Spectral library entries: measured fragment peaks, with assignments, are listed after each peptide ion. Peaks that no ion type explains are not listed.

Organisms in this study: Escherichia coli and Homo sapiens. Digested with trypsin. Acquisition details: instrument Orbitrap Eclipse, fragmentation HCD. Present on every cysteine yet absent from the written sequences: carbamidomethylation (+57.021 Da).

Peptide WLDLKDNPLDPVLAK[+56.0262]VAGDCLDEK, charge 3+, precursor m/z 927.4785
129.10 131 y1-H2O
147.11 104 y1
159.09 143 imm(W)
169.13 219 internal-PV-CO
185.16 117 internal-VL-CO
197.13 218 internal-PV
213.16 149 internal-VL
229.12 98 internal-LD
256.17 139 internal-AK[+56.0262]
258.14 116 y2-H2O
272.17 568 a2
276.16 136 y2
310.21 135 internal-PVL
326.17 170 internal-PLD
342.20 114 internal-LDL
355.23 111 internal-AK[+56.0262]V
369.25 181 internal-LAK[+56.0262]
391.18 170 y3
664.30 247 y5
836.34 665 y7
885.45 183 b7
907.38 999 y8
1006.45 654 y9
1095.58 109 b9
1190.57 367 y10
1192.59 110 b10-H2O
1210.61 584 b10
1261.61 325 y11
1374.69 198 y12
1406.73 155 b12
1590.85 98 b14
Estimated confidence: good, 90%

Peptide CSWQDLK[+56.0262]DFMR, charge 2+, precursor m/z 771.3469
101.07 151 imm(Q)
104.05 122 imm(M)
120.08 261 imm(F)
133.04 136 a1
159.09 515 imm(W)
175.12 408 y1
220.07 264 a2
248.07 360 b2
306.16 142 y2
416.14 210 b3-H2O
434.15 188 b3
453.23 351 y3
568.25 389 y4
752.37 421 y5
865.46 502 y6
980.48 999 y7
1091.52 357 y8-NH3
1108.54 743 y8
1294.62 406 y9
Estimated confidence: good, 90%